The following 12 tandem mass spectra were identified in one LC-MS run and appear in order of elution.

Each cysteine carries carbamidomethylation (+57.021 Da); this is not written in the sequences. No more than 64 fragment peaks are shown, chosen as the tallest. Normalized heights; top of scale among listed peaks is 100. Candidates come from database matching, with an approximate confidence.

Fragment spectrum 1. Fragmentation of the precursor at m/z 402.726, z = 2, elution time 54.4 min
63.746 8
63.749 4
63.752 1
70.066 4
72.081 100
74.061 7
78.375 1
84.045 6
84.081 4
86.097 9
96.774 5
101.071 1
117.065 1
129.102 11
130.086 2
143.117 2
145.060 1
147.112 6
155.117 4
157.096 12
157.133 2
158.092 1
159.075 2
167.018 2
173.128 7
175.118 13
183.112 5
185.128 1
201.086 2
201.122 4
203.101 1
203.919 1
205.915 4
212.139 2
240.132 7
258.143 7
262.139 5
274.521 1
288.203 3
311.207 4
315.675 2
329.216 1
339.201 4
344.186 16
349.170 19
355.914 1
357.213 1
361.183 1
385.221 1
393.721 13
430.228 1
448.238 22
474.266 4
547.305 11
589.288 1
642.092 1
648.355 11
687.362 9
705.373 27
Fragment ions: 72.08 -> immonium V, 705.37 -> y7, 448.24 -> y4, 349.17 -> y3, 344.19 -> y7-H2O++, 393.72 -> precursor-H2O++, 157.10 -> b2, 547.31 -> y5, 129.10 -> a2, 648.36 -> y6, 687.36 -> y7-H2O, 74.06 -> immonium T, 258.14 -> b3, 240.13 -> b3-H2O, 173.13 -> int TV-CO, 147.11 -> y1, 262.14 -> y2, 183.11 -> int TV-H2O, 84.08 -> immonium K-NH3, 339.20 -> b4-H2O, 201.12 -> int TV, 315.68 -> y6-H2O++, 159.08 -> int GT, 130.09 -> y1-NH3, 357.21 -> b4, 329.22 -> a4, 430.23 -> y4-H2O
Proposed peptide: VGTVVSDK
Confidence: 99%
Formula: C34H61N9O13; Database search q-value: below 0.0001; Stretches of unproven order: none

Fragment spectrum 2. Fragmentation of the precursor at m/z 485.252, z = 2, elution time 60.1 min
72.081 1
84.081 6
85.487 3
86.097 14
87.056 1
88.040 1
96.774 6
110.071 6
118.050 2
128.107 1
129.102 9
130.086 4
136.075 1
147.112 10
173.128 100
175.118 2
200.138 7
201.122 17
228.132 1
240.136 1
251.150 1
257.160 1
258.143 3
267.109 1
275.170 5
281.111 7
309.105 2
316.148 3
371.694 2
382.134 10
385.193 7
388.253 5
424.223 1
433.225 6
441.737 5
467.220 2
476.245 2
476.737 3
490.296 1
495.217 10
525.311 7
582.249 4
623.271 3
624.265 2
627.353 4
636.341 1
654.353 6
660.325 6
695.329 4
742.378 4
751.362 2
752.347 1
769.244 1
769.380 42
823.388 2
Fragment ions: 173.13 -> a2, 769.38 -> y6, 201.12 -> b2, 86.10 -> immonium L/I, 382.13 -> int DEH, 147.11 -> y1, 495.22 -> int IDEH, 129.10 -> y1-H2O, 525.31 -> y4, 385.19 -> y6++, 110.07 -> immonium H, 84.08 -> immonium K-NH3, 654.35 -> y5, 433.23 -> y7-NH3++, 275.17 -> y2, 441.74 -> y7++, 388.25 -> y3, 582.25 -> b5, 695.33 -> b6, 130.09 -> y1-NH3, 316.15 -> b3, 258.14 -> y2-NH3, 476.74 -> precursor-NH3++, 823.39 -> b7, 476.25 -> precursor-H2O++, 751.36 -> y6-H2O, 752.35 -> y6-NH3, 636.34 -> y5-H2O, 257.16 -> y2-H2O, 267.11 -> int EH, 88.04 -> immonium D, 251.15 -> int HI
Proposed peptide: SIDEHIQK
Confidence: 99%
Formula: C41H68N12O15; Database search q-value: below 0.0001; Stretches of unproven order: none

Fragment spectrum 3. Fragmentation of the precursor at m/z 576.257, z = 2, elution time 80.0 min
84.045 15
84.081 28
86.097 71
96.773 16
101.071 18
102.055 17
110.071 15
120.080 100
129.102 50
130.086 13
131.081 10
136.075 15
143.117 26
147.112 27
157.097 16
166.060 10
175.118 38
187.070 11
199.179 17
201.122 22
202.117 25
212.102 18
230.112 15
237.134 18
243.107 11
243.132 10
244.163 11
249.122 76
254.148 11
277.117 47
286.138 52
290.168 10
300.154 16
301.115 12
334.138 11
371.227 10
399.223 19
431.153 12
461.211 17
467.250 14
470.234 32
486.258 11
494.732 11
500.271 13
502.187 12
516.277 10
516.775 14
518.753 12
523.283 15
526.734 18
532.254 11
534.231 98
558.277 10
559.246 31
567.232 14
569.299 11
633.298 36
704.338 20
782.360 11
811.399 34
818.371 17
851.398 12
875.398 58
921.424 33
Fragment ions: 120.08 -> immonium F, 534.23 -> y4, 249.12 -> a2, 875.40 -> y8, 277.12 -> b2, 175.12 -> y1, 633.30 -> y5, 811.40 -> y8-CH4SO, 470.23 -> y4-CH4SO, 704.34 -> y6, 102.06 -> immonium E, 818.37 -> y7, 84.05 -> immonium E-H2O, 301.12 -> int EGN, 502.19 -> b5-NH3, 431.15 -> b4-NH3, 569.30 -> y5-CH4SO, 243.11 -> int GNA, 334.14 -> b3
Proposed peptide: FEGNAVPM[Oxidation]DR
Confidence: 99%
Formula: C48H74N14O17S; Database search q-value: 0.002; Stretches of unproven order: F1-E2, P7-D9

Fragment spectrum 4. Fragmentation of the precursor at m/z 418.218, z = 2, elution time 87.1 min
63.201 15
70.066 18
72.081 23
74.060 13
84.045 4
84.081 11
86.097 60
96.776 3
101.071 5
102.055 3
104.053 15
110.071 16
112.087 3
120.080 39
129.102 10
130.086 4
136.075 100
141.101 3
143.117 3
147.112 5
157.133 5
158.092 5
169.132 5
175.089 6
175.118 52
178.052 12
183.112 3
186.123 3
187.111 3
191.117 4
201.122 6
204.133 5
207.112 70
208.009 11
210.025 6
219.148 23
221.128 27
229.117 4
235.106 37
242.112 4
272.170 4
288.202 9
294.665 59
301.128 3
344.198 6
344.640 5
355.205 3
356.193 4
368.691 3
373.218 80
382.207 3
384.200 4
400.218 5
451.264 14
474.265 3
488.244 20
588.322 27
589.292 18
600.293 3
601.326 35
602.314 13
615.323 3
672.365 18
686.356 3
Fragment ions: 136.08 -> immonium Y, 373.22 -> y3, 207.11 -> a2, 86.10 -> immonium L/I, 175.12 -> y1, 235.11 -> b2, 601.33 -> y5, 488.24 -> y4, 672.37 -> y6, 70.07 -> immonium P, 74.06 -> immonium T, 201.12 -> int ID-CO, 158.09 -> y1-NH3, 356.19 -> y3-NH3, 229.12 -> int ID, 355.21 -> y3-H2O, 112.09 -> immonium R-NH3
Proposed peptide: YAIDPTR
Confidence: 99%
Formula: C37H58N10O12; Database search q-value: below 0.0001; Stretches of unproven order: P5-T6

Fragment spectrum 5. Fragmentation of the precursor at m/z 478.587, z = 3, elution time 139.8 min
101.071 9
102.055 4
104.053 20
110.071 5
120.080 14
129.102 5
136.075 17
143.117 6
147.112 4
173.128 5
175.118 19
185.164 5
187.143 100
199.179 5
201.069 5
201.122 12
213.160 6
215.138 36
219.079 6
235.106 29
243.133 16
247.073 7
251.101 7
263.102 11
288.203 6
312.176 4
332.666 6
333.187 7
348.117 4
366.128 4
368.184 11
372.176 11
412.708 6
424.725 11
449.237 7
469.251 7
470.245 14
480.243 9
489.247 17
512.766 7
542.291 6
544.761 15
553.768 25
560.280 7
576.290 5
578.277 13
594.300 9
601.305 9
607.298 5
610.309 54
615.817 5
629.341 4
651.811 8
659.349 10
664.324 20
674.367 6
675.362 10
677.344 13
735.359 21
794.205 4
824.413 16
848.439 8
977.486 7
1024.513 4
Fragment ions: 187.14 -> a2, 610.31 -> y11++, 215.14 -> b2, 553.77 -> y10++, 735.36 -> y7, 664.32 -> y6, 175.12 -> y1, 489.25 -> y9++, 243.13 -> int LE, 544.76 -> y10-H2O++, 470.25 -> y4, 372.18 -> int LEE, 424.73 -> y8++, 368.18 -> y7++, 480.24 -> y9-H2O++, 601.31 -> y11-H2O++, 848.44 -> y8, 333.19 -> y3, 977.49 -> y9, 332.67 -> y6++, 110.07 -> immonium H, 607.30 -> y5, 102.06 -> immonium E
Proposed peptide: TLLEELAGHHSAR
Confidence: 99%
Formula: C61H100N20O20; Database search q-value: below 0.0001; Stretches of unproven order: T1-L2, S11-A12

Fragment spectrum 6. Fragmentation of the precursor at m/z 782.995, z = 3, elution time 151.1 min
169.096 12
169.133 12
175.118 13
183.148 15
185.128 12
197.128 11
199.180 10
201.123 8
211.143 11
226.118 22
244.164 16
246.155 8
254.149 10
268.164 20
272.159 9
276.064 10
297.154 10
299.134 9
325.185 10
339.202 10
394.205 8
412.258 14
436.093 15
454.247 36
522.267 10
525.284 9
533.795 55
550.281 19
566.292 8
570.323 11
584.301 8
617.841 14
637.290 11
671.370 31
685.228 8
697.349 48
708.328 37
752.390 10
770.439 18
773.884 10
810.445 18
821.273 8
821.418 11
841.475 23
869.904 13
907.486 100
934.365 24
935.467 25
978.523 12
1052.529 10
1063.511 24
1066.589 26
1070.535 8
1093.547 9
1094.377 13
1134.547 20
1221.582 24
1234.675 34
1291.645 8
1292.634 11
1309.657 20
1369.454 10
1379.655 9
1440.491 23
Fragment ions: 907.49 -> y8, 697.35 -> y6, 454.25 -> y8++, 934.37 -> b8, 1440.49 -> b12, 550.28 -> y5, 436.09 -> int CCD, 978.52 -> y9, 1369.45 -> b11, 1093.55 -> y10, 685.23 -> b11++
Proposed peptide: DSGTYHCICCDAPLFSSQTK
Confidence: 90%
Formula: C97H147N27O35S3; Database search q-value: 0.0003; Stretches of unproven order: D1-I8, P13-L14, S16-K20

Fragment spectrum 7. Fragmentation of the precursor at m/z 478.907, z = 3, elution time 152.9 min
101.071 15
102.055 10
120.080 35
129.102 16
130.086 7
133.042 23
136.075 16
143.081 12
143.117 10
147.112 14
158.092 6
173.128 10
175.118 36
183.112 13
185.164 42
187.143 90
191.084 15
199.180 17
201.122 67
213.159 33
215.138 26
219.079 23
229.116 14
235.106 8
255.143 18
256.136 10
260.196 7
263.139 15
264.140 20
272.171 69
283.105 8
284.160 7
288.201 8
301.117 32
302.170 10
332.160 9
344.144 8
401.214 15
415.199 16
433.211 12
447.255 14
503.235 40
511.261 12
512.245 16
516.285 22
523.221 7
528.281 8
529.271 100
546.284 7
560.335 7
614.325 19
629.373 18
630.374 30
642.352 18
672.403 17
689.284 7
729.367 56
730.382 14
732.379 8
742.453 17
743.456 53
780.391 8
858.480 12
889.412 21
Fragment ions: 529.27 -> y4, 187.14 -> a2, 272.17 -> y2, 175.12 -> y1, 215.14 -> b2, 133.04 -> immonium C(cam), 889.41 -> y7, 642.35 -> y5, 255.14 -> y2-NH3, 415.20 -> b4-H2O, 512.25 -> y4-NH3, 101.07 -> immonium Q, 401.21 -> y3, 433.21 -> b4, 511.26 -> y4-H2O, 302.17 -> b3, 102.06 -> immonium E, 256.14 -> y4-H2O++, 332.16 -> int LSM, 528.28 -> b5-H2O, 284.16 -> b3-H2O, 158.09 -> y1-NH3
Proposed peptide: TLSMICSIQEPR
Confidence: 99%
Formula: C59H103N17O20S2; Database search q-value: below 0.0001; Stretches of unproven order: T1-L2, C6-S7

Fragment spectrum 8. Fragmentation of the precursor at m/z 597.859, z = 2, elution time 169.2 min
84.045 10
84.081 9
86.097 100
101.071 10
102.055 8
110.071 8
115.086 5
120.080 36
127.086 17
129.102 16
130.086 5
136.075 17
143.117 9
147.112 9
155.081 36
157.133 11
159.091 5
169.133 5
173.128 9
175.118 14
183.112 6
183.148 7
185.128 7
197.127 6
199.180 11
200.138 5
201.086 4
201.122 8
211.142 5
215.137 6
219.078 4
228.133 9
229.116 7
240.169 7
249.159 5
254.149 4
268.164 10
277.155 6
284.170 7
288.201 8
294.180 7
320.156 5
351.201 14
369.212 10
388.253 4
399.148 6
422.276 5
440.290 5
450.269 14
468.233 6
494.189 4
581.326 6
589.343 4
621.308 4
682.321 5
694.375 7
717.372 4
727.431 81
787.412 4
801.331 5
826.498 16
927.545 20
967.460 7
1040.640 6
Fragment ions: 86.10 -> immonium L/I, 727.43 -> y6, 155.08 -> b2, 927.55 -> y8, 127.09 -> a2, 826.50 -> y7, 129.10 -> y1-H2O, 351.20 -> b4-H2O, 450.27 -> b5-H2O, 84.05 -> immonium E-H2O, 369.21 -> b4, 101.07 -> immonium Q, 268.16 -> b3, 84.08 -> immonium K-NH3, 173.13 -> int TV-CO, 147.11 -> y1, 201.12 -> int TV, 102.06 -> immonium E, 240.17 -> a3, 183.15 -> int PL-CO, 197.13 -> int VP, 183.11 -> int TV-H2O, 1040.64 -> y9, 581.33 -> int PLEQL, 215.14 -> int LT, 211.14 -> int PL, 169.13 -> int VP-CO, 130.09 -> y1-NH3, 589.34 -> precursor-NH3++, 388.25 -> y3
Proposed peptide: GPLTVPLEQLK
Confidence: 99%
Formula: C55H95N13O16; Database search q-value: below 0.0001; Stretches of unproven order: G1-P2, P6-E8, Q9-L10

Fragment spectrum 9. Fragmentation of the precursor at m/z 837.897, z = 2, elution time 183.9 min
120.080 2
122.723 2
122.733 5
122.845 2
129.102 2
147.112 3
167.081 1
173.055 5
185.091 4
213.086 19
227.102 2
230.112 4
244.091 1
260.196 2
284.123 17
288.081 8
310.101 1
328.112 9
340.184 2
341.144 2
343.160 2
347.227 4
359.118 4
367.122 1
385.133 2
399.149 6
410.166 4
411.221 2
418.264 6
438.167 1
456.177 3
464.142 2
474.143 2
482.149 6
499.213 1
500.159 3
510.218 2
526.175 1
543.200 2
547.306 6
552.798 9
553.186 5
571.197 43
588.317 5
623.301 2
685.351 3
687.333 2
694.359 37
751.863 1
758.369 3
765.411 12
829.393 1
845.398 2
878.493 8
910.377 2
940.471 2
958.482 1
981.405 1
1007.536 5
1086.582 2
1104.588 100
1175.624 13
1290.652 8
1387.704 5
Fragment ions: 1104.59 -> y10, 571.20 -> b6, 694.36 -> y13++, 213.09 -> int DP, 284.12 -> int PDA, 1175.62 -> y11, 765.41 -> y7, 328.11 -> int DDP, 552.80 -> y10++, 878.49 -> y8, 1290.65 -> y12, 288.08 -> b3, 482.15 -> b5-H2O, 418.26 -> y4, 399.15 -> int DPDA, 547.31 -> y5, 553.19 -> b6-H2O, 1007.54 -> y9, 1387.70 -> y13, 588.32 -> y11++, 173.06 -> b2, 185.09 -> int DP-CO, 347.23 -> y3, 685.35 -> y13-H2O++, 147.11 -> y1, 500.16 -> b5, 385.13 -> b4, 687.33 -> int PELAFE, 1086.58 -> y10-H2O, 129.10 -> y1-H2O, 340.18 -> int PEL, 543.20 -> a6, 910.38 -> b9, 411.22 -> int APEL, 120.08 -> immonium F, 260.20 -> y2, 623.30 -> int PDAPEL, 510.22 -> int PDAPE, 227.10 -> int PE, 981.41 -> b10, 367.12 -> b4-H2O, 751.86 -> y14++
Proposed peptide: GDDPDAPELAFEASLK
Confidence: 99%
Formula: C73H111N17O28; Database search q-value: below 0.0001; Stretches of unproven order: G1-D2

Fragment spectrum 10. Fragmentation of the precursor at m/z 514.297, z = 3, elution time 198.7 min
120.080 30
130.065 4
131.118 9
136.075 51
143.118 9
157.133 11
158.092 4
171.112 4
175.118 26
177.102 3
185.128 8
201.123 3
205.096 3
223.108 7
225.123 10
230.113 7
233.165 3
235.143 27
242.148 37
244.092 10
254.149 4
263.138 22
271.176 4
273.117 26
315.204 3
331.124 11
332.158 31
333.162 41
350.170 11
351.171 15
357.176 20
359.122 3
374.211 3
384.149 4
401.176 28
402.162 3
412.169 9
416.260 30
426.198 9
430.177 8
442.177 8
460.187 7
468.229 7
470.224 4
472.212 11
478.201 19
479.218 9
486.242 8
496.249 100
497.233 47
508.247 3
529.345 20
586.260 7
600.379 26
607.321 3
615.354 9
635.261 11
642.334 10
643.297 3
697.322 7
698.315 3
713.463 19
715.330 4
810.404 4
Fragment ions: 416.26 -> y4, 401.18 -> b5, 175.12 -> y1, 600.38 -> y6, 529.35 -> y5, 713.46 -> y7, 697.32 -> b9-H2O, 715.33 -> b9, 158.09 -> a2, 384.15 -> b5-NH3, 810.40 -> b10-H2O
Proposed peptide: QGAGSTVGGILAIGLAR
Confidence: 90%
Formula: C66H117N21O21; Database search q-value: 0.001; Stretches of unproven order: Q1-S5, T6-G9, G14-A16

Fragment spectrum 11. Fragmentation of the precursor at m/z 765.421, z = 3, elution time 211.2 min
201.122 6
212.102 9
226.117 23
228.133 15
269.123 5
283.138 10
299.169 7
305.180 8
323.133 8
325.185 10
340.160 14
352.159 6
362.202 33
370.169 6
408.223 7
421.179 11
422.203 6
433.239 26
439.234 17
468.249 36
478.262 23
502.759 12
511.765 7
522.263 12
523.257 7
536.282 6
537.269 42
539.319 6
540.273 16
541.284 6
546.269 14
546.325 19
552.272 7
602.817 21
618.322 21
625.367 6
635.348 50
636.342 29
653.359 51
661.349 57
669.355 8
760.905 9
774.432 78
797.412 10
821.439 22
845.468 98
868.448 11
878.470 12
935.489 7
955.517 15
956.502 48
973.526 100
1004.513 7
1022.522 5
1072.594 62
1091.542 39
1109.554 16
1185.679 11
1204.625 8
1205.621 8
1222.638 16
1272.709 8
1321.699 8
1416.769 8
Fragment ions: 973.53 -> y10, 845.47 -> y9, 774.43 -> y8, 1072.59 -> y11, 661.35 -> y7, 653.36 -> b7, 635.35 -> b7-H2O, 956.50 -> y10-NH3, 1091.54 -> b12-H2O, 362.20 -> y4, 433.24 -> y5, 478.26 -> y10-H2O++, 226.12 -> int PQ, 821.44 -> y17++, 546.33 -> y6, 1109.55 -> b12, 540.27 -> b6, 1222.64 -> b13, 228.13 -> int VQ, 955.52 -> y10-H2O, 340.16 -> b4, 522.26 -> b6-H2O, 878.47 -> b9, 1185.68 -> y12, 325.19 -> int PGAV, 283.14 -> int PQG, 212.10 -> b2, 323.13 -> b4-NH3, 1205.62 -> b13-NH3, 1321.70 -> b14, 1204.63 -> b13-H2O, 1416.77 -> y15, 305.18 -> y3, 1272.71 -> y13, 1004.51 -> b11-H2O, 935.49 -> b10, 299.17 -> int VQA, 422.20 -> b5-NH3, 201.12 -> int VT, 370.17 -> int PQGS, 625.37 -> a7, 539.32 -> int PGAVTL, 1022.52 -> b11, 269.12 -> b3
Proposed peptide: NPGAVTLPQGSSLVQAIDLAGGTK
Confidence: 85%
Close rivals: PNGAVTLPQGSSLVQAIDLAGGTK - 5%
The order of two neighbouring residues is in doubt.
Formula: C99H168N28O34; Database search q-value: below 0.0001; Stretches of unproven order: N1-P2, V5-T6, P8-Q9, G22-K24

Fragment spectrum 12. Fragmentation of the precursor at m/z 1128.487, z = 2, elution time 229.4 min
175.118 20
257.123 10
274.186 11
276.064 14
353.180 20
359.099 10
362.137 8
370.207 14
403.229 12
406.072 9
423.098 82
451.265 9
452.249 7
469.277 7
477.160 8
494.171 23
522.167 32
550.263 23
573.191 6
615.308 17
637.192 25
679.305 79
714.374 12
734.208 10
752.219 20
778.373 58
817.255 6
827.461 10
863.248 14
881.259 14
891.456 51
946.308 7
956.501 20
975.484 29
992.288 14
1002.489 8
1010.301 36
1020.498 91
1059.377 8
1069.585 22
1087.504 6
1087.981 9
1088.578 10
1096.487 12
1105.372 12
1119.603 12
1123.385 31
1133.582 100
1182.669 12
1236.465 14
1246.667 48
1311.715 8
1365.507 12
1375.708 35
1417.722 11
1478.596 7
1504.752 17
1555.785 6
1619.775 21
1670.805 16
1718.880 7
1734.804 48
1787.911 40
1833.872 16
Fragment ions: 1133.58 -> y9, 1020.50 -> y8, 423.10 -> b3, 679.31 -> y5, 778.37 -> y6, 891.46 -> y7, 1734.80 -> y14, 1246.67 -> y10, 1010.30 -> b8, 1375.71 -> y11, 522.17 -> b4, 1123.39 -> b9, 637.19 -> b5, 494.17 -> a4, 550.26 -> y4, 1069.59 -> y9-CH4SO, 1619.78 -> y13, 752.22 -> b6, 175.12 -> y1, 956.50 -> y8-CH4SO, 1504.75 -> y12, 615.31 -> y5-CH4SO, 1833.87 -> y15, 1670.81 -> y14-CH4SO, 881.26 -> b7, 863.25 -> b7-H2O, 992.29 -> b8-H2O, 276.06 -> b2, 1236.47 -> b10, 1105.37 -> b9-H2O, 403.23 -> y3, 1182.67 -> y10-CH4SO, 1096.49 -> precursor-CH4SO++, 1365.51 -> b11, 714.37 -> y6-CH4SO, 274.19 -> y2, 734.21 -> b6-H2O, 827.46 -> y7-CH4SO, 359.10 -> b3-CH4SO, 1311.72 -> y11-CH4SO, 1002.49 -> y8-H2O, 477.16 -> int DM[Oxidation]VD, 362.14 -> int DM[Oxidation]V, 946.31 -> b8-CH4SO, 1478.60 -> b12, 1555.79 -> y13-CH4SO, 573.19 -> b5-CH4SO
Proposed peptide: CDM[Oxidation]VDDEEIIELVEM[Oxidation]EVR
Confidence: 99%
Formula: C91H150N22O38S3; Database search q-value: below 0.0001; Stretches of unproven order: C1-D2

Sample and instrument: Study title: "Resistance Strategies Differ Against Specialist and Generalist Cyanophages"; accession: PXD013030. Protease: trypsin. The instrument in this experiment was Q Exactive; ions were fragmented by HCD.